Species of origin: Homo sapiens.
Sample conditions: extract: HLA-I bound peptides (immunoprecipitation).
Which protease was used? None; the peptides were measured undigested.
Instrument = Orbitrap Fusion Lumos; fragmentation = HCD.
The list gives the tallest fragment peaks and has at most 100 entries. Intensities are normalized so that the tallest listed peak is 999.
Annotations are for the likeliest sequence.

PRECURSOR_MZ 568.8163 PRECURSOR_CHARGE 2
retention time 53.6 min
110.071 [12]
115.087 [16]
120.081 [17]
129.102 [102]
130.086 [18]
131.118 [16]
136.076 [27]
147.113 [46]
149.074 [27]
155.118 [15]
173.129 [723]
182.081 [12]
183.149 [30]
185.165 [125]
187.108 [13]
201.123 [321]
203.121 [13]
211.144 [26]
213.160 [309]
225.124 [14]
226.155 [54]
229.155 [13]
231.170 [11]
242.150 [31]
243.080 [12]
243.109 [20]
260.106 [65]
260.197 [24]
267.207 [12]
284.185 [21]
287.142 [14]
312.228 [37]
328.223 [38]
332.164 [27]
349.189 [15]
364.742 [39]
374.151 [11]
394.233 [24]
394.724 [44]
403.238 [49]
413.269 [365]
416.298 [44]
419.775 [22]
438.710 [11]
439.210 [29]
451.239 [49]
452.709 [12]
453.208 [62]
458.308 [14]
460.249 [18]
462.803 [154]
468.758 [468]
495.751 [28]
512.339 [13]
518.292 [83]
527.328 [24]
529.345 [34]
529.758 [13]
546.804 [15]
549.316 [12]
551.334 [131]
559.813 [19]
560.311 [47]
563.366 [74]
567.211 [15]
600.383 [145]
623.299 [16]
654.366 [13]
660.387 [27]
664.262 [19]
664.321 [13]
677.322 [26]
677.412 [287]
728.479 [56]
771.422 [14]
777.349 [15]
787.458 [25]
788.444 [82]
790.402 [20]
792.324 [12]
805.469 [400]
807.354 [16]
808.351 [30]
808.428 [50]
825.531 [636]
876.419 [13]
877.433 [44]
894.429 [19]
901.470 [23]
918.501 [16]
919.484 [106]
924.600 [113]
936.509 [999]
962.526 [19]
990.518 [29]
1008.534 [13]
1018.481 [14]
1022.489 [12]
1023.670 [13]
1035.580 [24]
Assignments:
120.081,imm F
129.102,y1-H2O
130.086,y1-NH3
147.113,y1
173.129,a2
201.123,b2
243.109,internal QN
260.106,internal MQ
260.197,y2
332.164,b3
374.151,internal MQN
394.724,y6-NH3(2+)
403.238,y6(2+)
416.298,y3
460.249,y7-NH3(2+)
468.758,y7(2+)
518.292,y8(2+)
559.813,p-H2O(2+)
563.366,y4
660.387,y5-NH3
677.412,y5
788.444,y6-NH3
805.469,y6
877.433,b7
919.484,y7-NH3
936.509,y7
962.526,a8
990.518,b8
1035.580,y8
Proposed peptides:
1) TVMQNFRLK - 99%
PTMs: none; Bond coverage: 8 of 8; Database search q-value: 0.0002; Order not shown by the fragments: none